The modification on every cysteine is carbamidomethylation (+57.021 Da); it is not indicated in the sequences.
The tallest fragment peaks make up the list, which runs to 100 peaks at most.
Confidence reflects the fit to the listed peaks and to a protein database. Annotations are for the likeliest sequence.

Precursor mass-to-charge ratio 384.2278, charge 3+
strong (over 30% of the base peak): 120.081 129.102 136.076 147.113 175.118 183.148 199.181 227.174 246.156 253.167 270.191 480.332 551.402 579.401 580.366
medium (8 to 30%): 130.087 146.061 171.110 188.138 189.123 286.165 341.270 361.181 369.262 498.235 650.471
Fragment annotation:
175.118	y1
246.156	y2
253.167	b2-NH3
270.191	b2
286.165	y5(2+)
341.270	a3
361.181	y3
369.262	b3
580.366	b5
ID: IRVPNPIDAR
Probability correct: 99%
Error: -0.2 ppm; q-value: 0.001; Organism: Cupriavidus metallidurans; Neutral mass: 1149.662 Da

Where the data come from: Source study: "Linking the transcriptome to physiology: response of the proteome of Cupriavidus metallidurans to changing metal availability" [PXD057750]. In terms of species, the sample is from Cupriavidus metallidurans CH34. Experimental condition: medium: Tris-buffered mineral salt medium with sodium gluconate. Peptides were generated by digestion with trypsin. Spectra were acquired by HCD fragmentation; the instrument was Orbitrap Exploris 480.